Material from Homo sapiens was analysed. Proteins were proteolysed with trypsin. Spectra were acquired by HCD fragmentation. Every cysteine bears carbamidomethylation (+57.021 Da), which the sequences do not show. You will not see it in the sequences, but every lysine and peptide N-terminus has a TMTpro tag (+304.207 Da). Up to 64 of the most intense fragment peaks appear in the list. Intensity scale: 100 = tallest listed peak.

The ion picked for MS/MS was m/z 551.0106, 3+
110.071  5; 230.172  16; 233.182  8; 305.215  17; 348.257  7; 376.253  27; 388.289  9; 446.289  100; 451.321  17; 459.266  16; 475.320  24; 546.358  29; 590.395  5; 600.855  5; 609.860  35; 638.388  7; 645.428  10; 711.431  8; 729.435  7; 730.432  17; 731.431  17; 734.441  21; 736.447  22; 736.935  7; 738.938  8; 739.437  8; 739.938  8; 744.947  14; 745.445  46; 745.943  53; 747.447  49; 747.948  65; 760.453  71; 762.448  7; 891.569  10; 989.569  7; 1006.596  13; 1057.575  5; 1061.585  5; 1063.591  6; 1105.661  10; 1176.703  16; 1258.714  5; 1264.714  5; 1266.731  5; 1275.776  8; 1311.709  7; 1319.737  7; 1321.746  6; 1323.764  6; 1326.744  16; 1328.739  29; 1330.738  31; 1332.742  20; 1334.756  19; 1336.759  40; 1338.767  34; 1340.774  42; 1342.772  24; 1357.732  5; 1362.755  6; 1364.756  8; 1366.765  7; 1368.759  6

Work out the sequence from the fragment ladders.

From precursor m/z 551.0106 and charge 3+, the neutral mass comes to 1650.010 Da.

y series | from C-terminus | start H2O + H+ (19.018):
y1 451.321: +432.303 = K(+304.21)
y ion 891.569: +440.248 = an unassigned stretch
y ion 1006.596: +115.027 = D
y ion 1105.661: +99.065 = V
y ion 1176.703: +71.042 = A
y ion 1275.776: +99.073 = V
Remaining mass between the last y ion and MH+: 375.24 = A with the terminal +304.21

b ladder, starting at 1.007 for a proton, read from the N-terminus:
b1 376.253: +375.246 = A with the terminal +304.21
b2 475.320: +99.067 = V
b3 546.358: +71.038 = A
b4 645.428: +99.070 = V
b5 760.453: +115.025 = D

Reading, N- to C-terminus: AVAVD<gap 440.248>K (unresolved stretches are given as masses).

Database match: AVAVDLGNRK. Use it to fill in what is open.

440.248: LGNR, 440.250 by calculation
Its calculated mass is 1650.007 Da, and the precursor gives 1650.010.

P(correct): 99%
Assignments:
305.215  intact tag
348.257  a1
376.253  b1
446.289  y5++
451.321  y1
475.320  b2
546.358  b3
590.395  y2-NH3
600.855  b9++
638.388  y9++
645.428  b4
760.453  b5
891.569  y5
989.569  y6-NH3
1006.596  y6
1105.661  y7
1176.703  y8
1275.776  y9